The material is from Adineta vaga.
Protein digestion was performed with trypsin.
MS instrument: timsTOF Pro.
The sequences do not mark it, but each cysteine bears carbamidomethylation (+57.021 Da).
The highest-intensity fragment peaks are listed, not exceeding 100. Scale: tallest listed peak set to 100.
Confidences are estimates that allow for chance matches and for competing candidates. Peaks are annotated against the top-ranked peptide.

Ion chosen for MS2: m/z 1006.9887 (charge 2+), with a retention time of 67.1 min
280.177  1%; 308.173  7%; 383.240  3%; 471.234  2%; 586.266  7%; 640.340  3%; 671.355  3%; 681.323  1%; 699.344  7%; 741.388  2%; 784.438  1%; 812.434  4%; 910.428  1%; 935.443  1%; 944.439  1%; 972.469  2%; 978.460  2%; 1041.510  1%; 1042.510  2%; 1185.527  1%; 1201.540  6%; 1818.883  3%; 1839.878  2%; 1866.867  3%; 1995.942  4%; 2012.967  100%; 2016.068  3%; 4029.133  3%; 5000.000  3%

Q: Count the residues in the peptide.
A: 16 residues in total.

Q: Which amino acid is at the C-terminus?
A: Lysine, K.

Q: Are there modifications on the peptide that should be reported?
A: No, nothing to report.

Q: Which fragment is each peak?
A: [(280.177, "a3"), (308.173, "b3"), (383.240, "y3"), (471.234, "b4"), (586.266, "b5"), (640.340, "y5"), (671.355, "a6"), (699.344, "b6"), (741.388, "y6"), (784.438, "a7"), (812.434, "b7"), (972.469, "b8"), (1041.510, "y8"), (1201.540, "y9"), (1818.883, "y14"), (1866.867, "b15"), (2012.967, "precursor")]

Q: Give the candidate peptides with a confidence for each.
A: GHIYDILCNWTEQHVK, 0.99

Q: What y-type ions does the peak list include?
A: y3, y5, y6, y8, y9 and y14.

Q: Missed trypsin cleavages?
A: No missed sites.

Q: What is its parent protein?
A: Malic enzyme (EDS130_LOCUS8638, A0A813XLK7, Adineta ricciae), residues 164 to 179 (other genes whose proteins hold it: 1).

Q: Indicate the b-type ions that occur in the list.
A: b3, b4, b5, b6, b7, b8 and b15.